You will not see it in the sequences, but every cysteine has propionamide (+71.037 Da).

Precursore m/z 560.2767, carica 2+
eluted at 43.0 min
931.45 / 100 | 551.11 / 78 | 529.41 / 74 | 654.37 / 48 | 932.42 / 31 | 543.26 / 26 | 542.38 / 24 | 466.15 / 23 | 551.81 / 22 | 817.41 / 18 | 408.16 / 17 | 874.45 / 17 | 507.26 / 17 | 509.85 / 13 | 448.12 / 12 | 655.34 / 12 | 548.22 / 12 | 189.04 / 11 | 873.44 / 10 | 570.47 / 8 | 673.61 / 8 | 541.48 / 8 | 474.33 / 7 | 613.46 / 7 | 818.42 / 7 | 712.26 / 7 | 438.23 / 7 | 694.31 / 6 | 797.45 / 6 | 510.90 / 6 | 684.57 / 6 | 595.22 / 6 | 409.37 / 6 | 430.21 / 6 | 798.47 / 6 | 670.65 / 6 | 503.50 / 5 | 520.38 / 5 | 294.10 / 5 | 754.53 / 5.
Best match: TSGGYFVNFK (high, 99%)
PTMs: none; Formula: C53H74N12O15; Monoisotopic mass: 1118.5397 Da; Intensity explained: 61%; Bond coverage: 8 of 9; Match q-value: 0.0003
Marked peaks:
m/z 294.10: y2
m/z 408.16: y3
m/z 507.26: y4
m/z 654.37: y5
m/z 817.41: y6
m/z 874.45: y7
m/z 931.45: y8
m/z 509.85: y9²⁺
m/z 189.04: b2
m/z 466.15: b5
m/z 712.26: b7
m/z 448.12: b5-H2O
m/z 595.22: b6-H2O
m/z 694.31: b7-H2O
m/z 551.11: precursor-H2O²⁺
m/z 655.34: y5 13C
m/z 818.42: y6 13C
m/z 932.42: y8 13C

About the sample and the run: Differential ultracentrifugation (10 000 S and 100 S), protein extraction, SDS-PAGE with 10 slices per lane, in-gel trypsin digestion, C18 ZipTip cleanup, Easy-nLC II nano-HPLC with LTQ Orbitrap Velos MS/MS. Sample conditions: run type: fraction series; organism: Methanosaeta and Candidatus Velamenicoccus archaeovorus (enrichment culture); material: cells; medium: methanogenic medium with limonene as carbon source; fraction: gel slice 02. Protease used: trypsin. Run on LTQ Orbitrap Velos, fragmented with CID. Fragment m/z values are accurate only to about 0.5.